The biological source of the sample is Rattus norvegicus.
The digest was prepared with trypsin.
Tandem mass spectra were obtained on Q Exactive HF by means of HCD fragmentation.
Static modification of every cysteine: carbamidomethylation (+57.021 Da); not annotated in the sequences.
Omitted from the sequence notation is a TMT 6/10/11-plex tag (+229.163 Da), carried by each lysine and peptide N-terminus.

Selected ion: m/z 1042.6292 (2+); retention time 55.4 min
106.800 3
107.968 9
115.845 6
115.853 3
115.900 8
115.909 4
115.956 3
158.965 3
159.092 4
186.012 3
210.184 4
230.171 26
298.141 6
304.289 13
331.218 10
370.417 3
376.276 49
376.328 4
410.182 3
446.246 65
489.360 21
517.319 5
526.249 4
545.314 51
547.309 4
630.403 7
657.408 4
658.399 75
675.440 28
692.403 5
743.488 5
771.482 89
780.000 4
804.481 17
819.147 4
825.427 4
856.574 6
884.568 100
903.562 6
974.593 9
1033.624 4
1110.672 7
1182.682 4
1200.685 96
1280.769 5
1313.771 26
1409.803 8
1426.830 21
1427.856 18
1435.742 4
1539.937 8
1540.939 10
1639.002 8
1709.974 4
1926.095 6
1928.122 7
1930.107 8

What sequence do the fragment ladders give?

Precursor at m/z 1042.6292 and 2+, hence neutral mass 2083.244 Da.

y series from the C-terminal end, starting value H2O + H+ (19.018):
y1 376.276: +357.258 = K(+229.16)
y2 489.360: +113.084 = L/I
y3 675.440: +186.080 = W
y4 804.481: +129.041 = E
y6 974.593: +170.112 = a gap consistent with A + V, or G + L/I
y8 1200.685: +226.092 = a gap consistent with E + P
y9 1313.771: +113.086 = L/I
y11 1539.937: +226.166 = a mass that would fit L/I + L/I
y12 1639.002: +99.065 = V
Subtracting the last y ion from MH+: 445.25 = a gap consistent with D + T, or E + S, after taking off the terminal +229.16

The b ladder begins at 1.007 (a proton) and is read from the N-terminus:
b1 331.218: +330.211 = T with the terminal +229.16
b2 446.246: +115.028 = D
b3 545.314: +99.068 = V
b4 658.399: +113.085 = L/I
b5 771.482: +113.083 = L/I
b6 884.568: +113.086 = L/I
b8 1110.672: +226.104 = a gap consistent with E + P
b10 1280.769: +170.097 = a gap consistent with A + V, or G + L/I
b11 1409.803: +129.034 = E
Subtract the last b ion from the whole peptide (MH+, less water): 656.44 = an unassigned stretch

Partial sequence: TDVLLL<gap 226.104><gap 170.097>EWLK. Any L could be I.

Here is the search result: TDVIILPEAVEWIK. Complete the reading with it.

226.104: PE, 226.095 by calculation
170.097: AV, 170.106 by calculation
Calculated mass 2083.233 Da; observed 2083.244 Da.

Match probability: 99%
Peak assignments:
m/z 884.57: b6
m/z 1200.69: y8
m/z 771.48: b5
m/z 658.40: b4
m/z 446.25: b2
m/z 545.31: b3
m/z 376.28: y1
m/z 675.44: y3
m/z 230.17: cleaved tag
m/z 1313.77: y9
m/z 489.36: y2
m/z 804.48: y4
m/z 1540.94: y11+i
m/z 331.22: b1
m/z 974.59: y6
m/z 1539.94: y11
m/z 1409.80: b11
m/z 1639.00: y12
m/z 630.40: a4
m/z 1110.67: b8
m/z 298.14: PEA internal
m/z 856.57: a6
m/z 517.32: a3
m/z 1280.77: b10
m/z 743.49: a5
m/z 159.09: immonium W
m/z 1182.68: y8-18
m/z 1033.62: precursor-18(2+)
m/z 526.25: PEAVE internal